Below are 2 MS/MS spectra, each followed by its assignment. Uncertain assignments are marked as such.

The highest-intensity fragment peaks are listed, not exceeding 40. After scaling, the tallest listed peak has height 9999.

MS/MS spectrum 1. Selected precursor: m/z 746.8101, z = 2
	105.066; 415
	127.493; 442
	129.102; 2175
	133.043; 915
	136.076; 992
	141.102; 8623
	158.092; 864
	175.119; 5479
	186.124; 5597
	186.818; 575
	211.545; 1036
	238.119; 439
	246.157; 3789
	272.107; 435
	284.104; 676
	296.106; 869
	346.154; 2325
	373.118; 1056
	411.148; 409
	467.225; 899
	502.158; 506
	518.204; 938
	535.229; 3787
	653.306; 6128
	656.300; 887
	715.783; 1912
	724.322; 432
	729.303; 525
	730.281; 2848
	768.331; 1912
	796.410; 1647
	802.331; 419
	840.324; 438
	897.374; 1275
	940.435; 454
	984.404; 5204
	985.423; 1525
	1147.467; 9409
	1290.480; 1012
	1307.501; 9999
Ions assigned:
ion	m/z
y9	1307.501
y8	1147.467
y4	653.306
b1	186.124
y1	175.119
y7	984.404
b2	346.154
y5	768.331
y6	897.374
y9-17	1290.480
imm Y	136.076
imm C(cam)	133.043
y3	467.225
y1-17	158.092
b6	840.324
Plausible peptides: {"[+57.0215]-KC[+57.0215]YSEDWYER": "medium", "K[+57.0215]C[+57.0215]YSEDWYER": "very low"}
Too few site-determining ions to place the modification firmly.
From protein: Uncharacterized protein (CD630_15810, Q186D6) | Precursor neutral mass: 1491.606 Da

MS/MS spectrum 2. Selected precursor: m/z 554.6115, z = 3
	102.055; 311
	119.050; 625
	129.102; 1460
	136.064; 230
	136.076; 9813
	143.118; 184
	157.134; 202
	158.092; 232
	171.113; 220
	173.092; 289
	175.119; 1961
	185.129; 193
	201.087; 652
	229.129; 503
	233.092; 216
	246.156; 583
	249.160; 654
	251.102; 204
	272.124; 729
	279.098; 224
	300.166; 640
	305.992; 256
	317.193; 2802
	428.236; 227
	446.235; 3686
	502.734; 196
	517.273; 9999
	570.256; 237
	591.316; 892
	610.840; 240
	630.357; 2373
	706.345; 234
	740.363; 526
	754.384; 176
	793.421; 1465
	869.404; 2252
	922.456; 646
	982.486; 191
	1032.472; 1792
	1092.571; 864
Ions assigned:
ion	m/z
y5	517.273
imm Y	136.076
y4	446.235
y3	317.193
y6	630.357
b7	869.404
y1	175.119
b8	1032.472
y7	793.421
y10	1092.571
internal-AEA	272.124
internal-AE	201.087
y8	922.456
y3-17	300.166
y2	246.156
b6	740.363
y2-17	229.129
imm E	102.055
internal-AE-28	173.092
y11^2	610.840
b4	570.256
y1-17	158.092
b2	279.098
internal-GI	171.113
a2	251.102
internal-LA-28	157.134
internal-LA	185.129
internal-GI-28	143.118
Plausible peptides: {"YN[+0.9840]YKGIEYLAEAAR": "high"}
PTMs: deamidation on N2 | Monoisotopic mass: 1660.8097 Da | Intensity explained: 89% | From protein: Uncharacterized protein (CD630_15810, Q186D6) | Precursor neutral mass: 1660.813 Da

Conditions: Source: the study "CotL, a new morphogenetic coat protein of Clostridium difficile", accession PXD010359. In terms of species, the sample is from Clostridioides difficile 630. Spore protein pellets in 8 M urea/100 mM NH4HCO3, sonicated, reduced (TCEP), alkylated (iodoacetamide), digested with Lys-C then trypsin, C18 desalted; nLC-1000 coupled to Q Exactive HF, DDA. Experimental condition: strain: 630; material: spores; extract: total spore proteins, urea 8 M. Proteins were subjected to digestion with trypsin. MS instrument: Q Exactive HF | fragmentation: HCD.